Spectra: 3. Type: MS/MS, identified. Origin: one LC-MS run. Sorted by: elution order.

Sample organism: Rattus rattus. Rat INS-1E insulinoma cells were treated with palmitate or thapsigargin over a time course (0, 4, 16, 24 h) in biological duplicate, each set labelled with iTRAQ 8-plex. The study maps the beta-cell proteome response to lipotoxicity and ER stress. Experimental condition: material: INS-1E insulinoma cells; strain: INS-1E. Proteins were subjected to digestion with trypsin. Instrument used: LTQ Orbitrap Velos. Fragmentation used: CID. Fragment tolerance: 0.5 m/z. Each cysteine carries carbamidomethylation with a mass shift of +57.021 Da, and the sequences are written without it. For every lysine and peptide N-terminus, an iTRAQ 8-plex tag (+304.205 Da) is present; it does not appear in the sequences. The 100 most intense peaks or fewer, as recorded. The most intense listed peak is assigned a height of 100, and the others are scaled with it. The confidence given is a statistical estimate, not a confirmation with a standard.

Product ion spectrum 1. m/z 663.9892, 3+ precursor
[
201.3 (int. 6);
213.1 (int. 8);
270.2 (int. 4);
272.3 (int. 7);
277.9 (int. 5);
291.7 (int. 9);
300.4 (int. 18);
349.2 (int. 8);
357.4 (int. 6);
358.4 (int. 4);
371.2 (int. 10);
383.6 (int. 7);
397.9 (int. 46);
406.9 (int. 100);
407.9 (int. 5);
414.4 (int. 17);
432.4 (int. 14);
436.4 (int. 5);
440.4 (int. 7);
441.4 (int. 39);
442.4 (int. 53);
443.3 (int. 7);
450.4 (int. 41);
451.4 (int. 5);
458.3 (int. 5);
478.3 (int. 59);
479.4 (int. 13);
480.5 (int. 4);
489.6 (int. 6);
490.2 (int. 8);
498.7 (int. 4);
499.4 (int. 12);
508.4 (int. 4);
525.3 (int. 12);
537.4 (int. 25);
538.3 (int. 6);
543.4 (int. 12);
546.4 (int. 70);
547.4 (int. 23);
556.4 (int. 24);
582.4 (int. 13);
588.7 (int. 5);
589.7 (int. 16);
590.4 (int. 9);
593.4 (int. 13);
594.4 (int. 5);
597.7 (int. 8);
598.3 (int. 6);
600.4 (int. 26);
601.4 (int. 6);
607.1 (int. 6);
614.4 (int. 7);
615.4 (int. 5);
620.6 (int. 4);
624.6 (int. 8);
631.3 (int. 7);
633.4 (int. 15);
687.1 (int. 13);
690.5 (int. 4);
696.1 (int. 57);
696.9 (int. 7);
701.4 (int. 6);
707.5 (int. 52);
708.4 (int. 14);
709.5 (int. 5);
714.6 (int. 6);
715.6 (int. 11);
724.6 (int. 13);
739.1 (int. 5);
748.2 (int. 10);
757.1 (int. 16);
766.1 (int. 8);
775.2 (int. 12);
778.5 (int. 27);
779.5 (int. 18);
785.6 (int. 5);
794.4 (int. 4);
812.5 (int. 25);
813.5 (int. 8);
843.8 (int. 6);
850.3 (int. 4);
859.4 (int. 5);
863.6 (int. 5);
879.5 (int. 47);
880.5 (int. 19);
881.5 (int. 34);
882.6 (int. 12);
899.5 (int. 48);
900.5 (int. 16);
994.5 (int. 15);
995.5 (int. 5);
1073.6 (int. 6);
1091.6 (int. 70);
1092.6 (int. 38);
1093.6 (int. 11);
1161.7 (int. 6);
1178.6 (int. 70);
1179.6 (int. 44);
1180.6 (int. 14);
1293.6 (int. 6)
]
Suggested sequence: HTGPN(+0.98)SPDTANDGFVR
Chance of being right: 99%
Mass error: -1.9 ppm
Bond coverage: 13 of 15
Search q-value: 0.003
Marked peaks:
mz,ion
272.3,b2^2+
349.2,b4^2+
406.9,b5^2+
414.4,a1
440.4,y8^2+
442.4,b1
443.3,b1 13C
450.4,b6^2+
478.3,y4
479.4,y4 13C
525.3,b2-H2O
537.4,y10-H2O^2+
543.4,b2
546.4,y10^2+
556.4,b8^2+
582.4,b3-H2O
589.7,y11^2+
593.4,y5
594.4,y5 13C
600.4,b3
601.4,b3 13C
607.1,b9^2+
633.4,b10-H2O^2+
687.1,y13-H2O^2+
696.1,y13^2+
707.5,y6
708.4,y6 13C
715.6,y14-H2O^2+
724.6,y14^2+
757.1,b12^2+
766.1,y15-H2O^2+
775.2,y15^2+
778.5,y7
785.6,b13^2+
794.4,b5-H2O
812.5,b5
813.5,b5 13C
879.5,y8
880.5,y8 13C
881.5,b6-H2O
882.6,b6-H2O 13C
899.5,b6
900.5,b6 13C
994.5,y9
995.5,y9 13C
1073.6,y10-H2O
1091.6,y10
1092.6,y10 13C
1178.6,y11
1179.6,y11 13C
1293.6,y12

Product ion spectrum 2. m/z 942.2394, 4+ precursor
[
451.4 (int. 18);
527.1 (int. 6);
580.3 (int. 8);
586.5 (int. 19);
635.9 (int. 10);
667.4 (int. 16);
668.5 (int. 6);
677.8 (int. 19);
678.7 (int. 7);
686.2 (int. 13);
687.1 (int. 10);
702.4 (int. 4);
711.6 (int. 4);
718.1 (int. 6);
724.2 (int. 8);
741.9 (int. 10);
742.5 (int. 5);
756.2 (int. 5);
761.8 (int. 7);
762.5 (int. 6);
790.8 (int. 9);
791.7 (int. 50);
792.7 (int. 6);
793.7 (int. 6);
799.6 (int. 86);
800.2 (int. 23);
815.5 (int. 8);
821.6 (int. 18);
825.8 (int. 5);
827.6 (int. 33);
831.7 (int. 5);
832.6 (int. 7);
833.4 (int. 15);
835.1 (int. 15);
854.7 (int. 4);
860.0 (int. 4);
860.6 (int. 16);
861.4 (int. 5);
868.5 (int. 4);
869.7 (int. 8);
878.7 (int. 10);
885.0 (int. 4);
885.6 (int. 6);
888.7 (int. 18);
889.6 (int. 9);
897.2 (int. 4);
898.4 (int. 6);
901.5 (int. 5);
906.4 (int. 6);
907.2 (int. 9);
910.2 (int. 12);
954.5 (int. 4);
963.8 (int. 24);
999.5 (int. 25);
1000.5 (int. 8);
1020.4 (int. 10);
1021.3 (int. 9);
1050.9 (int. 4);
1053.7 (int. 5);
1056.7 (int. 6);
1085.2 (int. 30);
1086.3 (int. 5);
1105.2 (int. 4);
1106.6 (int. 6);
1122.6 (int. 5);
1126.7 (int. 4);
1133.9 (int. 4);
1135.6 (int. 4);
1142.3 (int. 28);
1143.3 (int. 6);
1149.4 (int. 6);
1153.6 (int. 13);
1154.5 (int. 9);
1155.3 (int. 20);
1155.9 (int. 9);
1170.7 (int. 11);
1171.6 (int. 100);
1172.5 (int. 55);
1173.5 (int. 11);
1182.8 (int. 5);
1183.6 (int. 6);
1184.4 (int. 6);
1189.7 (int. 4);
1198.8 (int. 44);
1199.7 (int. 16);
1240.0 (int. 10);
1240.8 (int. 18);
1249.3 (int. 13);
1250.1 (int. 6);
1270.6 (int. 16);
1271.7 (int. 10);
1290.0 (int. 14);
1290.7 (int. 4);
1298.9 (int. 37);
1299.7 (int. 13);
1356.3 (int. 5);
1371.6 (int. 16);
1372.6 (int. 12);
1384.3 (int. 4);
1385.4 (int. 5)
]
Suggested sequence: SGKGDSTLQVSSGLNENITVNGGGW(+31.99)SEK
Chance of being right: 90%
Mass error: -8.0 ppm
Bond coverage: 18 of 27
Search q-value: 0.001
Marked peaks:
mz,ion
451.4,y1
580.3,y2
667.4,y3
668.5,y3 13C
741.9,b9^2+
791.7,b10^2+
799.6,y12^2+
835.1,b11^2+
868.5,y4-NH3
878.7,b12^2+
885.6,y4
907.2,b13^2+
963.8,b14^2+
999.5,y6
1000.5,y6 13C
1053.7,b5
1056.7,y7
1085.2,b16^2+
1122.6,b6-H2O
1142.3,b17^2+
1153.6,y8-NH3
1154.5,y8-NH3 13C
1170.7,y8
1198.8,b18^2+
1249.3,b19^2+
1290.0,b20-H2O^2+
1298.9,b20^2+
1384.3,b22^2+

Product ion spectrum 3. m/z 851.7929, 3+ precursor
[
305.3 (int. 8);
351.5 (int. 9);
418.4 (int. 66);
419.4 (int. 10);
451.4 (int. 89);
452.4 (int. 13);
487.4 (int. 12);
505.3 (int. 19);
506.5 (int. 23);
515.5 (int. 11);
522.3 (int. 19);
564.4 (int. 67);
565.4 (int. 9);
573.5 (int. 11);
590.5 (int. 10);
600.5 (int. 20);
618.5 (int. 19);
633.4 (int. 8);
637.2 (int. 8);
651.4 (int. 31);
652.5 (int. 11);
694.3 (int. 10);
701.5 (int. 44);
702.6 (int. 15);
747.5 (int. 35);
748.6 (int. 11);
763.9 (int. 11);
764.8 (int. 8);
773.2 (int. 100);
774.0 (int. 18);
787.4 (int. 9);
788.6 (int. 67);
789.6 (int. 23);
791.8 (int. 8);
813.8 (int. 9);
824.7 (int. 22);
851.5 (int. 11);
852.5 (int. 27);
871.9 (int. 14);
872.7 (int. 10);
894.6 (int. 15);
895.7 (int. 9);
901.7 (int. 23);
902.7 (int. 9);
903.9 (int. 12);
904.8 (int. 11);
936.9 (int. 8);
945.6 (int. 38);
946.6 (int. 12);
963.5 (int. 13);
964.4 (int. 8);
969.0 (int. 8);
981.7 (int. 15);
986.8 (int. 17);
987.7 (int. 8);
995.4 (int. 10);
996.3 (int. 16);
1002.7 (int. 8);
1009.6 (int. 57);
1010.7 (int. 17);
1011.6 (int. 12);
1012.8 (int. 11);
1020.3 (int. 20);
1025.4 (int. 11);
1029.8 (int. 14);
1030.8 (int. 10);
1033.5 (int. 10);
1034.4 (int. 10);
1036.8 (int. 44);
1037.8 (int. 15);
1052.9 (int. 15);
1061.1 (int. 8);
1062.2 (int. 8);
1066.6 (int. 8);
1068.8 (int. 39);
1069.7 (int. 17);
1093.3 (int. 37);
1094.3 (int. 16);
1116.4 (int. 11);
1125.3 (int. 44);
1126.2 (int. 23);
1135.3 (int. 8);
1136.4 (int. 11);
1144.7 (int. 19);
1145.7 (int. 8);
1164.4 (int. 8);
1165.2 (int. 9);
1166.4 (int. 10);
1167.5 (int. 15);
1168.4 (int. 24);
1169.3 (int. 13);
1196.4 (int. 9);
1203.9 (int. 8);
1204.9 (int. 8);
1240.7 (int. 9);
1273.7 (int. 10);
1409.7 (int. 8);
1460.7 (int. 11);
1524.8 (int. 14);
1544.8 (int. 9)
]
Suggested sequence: ISIEM(+15.99)N(+0.98)GTLEDQLSHLK
Chance of being right: 99%
Mass error: -1.9 ppm
Bond coverage: 16 of 16
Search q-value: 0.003
Marked peaks:
mz,ion
351.5,y3^2+
418.4,b1
419.4,b1 13C
451.4,y1
452.4,y1 13C
487.4,b2-H2O
505.3,b2
515.5,y6^2+
564.4,y2
565.4,y2 13C
590.5,a3
600.5,b3-H2O
618.5,b3
637.2,y8^2+
694.3,y9^2+
701.5,y3
702.6,y3 13C
747.5,b4
748.6,b4 13C
773.2,y11^2+
788.6,y4
789.6,y4 13C
894.6,b5
895.7,b5 13C
901.7,y5
902.7,y5 13C
903.9,y13^2+
1009.6,b6
1010.7,b6 13C
1025.4,y15^2+
1029.8,y6
1030.8,y6 13C
1066.6,b7
1068.8,y16^2+
1144.7,y7
1145.7,y7 13C
1273.7,y8
1409.7,b10
1524.8,b11